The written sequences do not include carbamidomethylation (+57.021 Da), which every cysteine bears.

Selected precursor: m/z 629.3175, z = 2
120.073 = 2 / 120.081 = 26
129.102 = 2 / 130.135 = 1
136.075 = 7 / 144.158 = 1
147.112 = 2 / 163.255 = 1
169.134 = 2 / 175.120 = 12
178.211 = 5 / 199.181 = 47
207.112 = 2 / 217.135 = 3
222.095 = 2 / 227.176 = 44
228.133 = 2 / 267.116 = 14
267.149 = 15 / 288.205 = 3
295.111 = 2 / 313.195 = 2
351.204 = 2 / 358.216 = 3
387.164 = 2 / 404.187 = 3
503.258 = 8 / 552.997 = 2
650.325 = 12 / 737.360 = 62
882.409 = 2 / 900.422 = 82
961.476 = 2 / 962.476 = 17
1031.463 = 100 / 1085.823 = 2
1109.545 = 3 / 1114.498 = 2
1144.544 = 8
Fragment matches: F immonium = 120.081, Y immonium = 136.075, y1 = 175.120, a2 = 199.181, b2 = 227.176, internal MY-CO = 267.116, internal MY = 295.111, b3 = 358.216, y3-NH3 = 387.164, y3 = 404.187, y4 = 503.258, y5 = 650.325, y6 = 737.360, y7-H2O = 882.409, y7 = 900.422, y8 = 1031.463, y9 = 1144.544
Sequences that fit: {"LLMYSFVNDR": 0.99}
Modifications: none; Chemical formula: C57H88N14O16S; Precursor mass error: -1.5 ppm; Share of listed intensity explained: 85%; Bond coverage: 8 of 9; Order not fixed by the main ion series: N8-D9

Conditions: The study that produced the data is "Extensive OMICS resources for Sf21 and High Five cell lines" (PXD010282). The study's record names Spodoptera frugiperda and Trichoplusia ni. Recorded for this sample: strain: High Five; material: cells; extract: tryptic peptides, high pH reversed-phase prefractionated; method: MaxQuant Andromeda peak list, HCD FTMS. The protease here was trypsin. Multiply charged fragments may be listed at their singly charged m/z, since the data were charge-deconvoluted.